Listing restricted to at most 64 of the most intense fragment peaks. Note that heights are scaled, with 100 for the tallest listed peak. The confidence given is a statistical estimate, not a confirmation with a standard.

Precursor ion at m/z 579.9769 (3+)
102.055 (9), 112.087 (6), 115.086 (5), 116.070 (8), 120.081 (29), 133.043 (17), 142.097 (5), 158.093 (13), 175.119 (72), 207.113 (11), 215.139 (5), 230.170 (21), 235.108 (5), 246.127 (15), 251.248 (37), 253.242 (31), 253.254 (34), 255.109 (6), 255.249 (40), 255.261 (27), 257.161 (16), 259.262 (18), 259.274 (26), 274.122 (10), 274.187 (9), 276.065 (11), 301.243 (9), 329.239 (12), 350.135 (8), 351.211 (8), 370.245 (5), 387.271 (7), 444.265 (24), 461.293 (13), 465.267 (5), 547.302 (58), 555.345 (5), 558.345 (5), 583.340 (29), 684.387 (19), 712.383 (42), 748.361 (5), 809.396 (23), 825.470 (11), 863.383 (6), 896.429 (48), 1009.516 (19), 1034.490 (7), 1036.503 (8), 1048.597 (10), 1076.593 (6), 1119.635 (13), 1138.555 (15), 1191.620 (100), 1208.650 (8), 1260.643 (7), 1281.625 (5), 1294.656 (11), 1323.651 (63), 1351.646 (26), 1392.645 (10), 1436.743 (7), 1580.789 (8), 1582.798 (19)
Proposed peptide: [TMT6plex]-VDRELSFDC[Carbamidomethyl]LVR
Confidence: 99%
Modifications: a TMT 6/10/11-plex tag on the N-terminus and carbamidomethylation on C9 | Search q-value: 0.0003 | Order taken from the database: none
Assignments:
m/z 102.055: immonium E
m/z 112.087: immonium R-NH3
m/z 120.081: immonium F
m/z 133.043: immonium C(cam)
m/z 158.093: y1-NH3
m/z 175.119: y1
m/z 207.113: internal-SF-CO
m/z 230.170: intact tag
m/z 235.108: internal-SF
m/z 246.127: internal-C[Carbamidomethyl]L-CO
m/z 257.161: y2-NH3
m/z 274.122: internal-C[Carbamidomethyl]L
m/z 274.187: y2
m/z 276.065: internal-DC[Carbamidomethyl]
m/z 301.243: a1
m/z 329.239: b1
m/z 350.135: internal-SFD
m/z 370.245: y3-NH3
m/z 387.271: y3
m/z 444.265: b2
m/z 465.267: b6^2+
m/z 547.302: y4
m/z 583.340: b3-NH3
m/z 712.383: b4-NH3
m/z 809.396: y6
m/z 825.470: b5-NH3
m/z 896.429: y7
m/z 1009.516: y8
m/z 1048.597: a7
m/z 1076.593: b7
m/z 1138.555: y9
m/z 1191.620: b8
m/z 1294.656: y10
m/z 1323.651: a9
m/z 1351.646: b9
m/z 1392.645: y11-NH3

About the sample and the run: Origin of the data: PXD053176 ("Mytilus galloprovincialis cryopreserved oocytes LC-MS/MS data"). In terms of species, the sample is from Mytilus galloprovincialis. Sample details: material: oocytes; multiplexed conditions: seawater control, DMSO 1.5 M, ethylene glycol 1.5 M, each cryoprotectant with flash freezing or monitored slow freezing; fraction: 4. The proteins were cleaved with trypsin. MS instrument: LTQ Orbitrap Elite.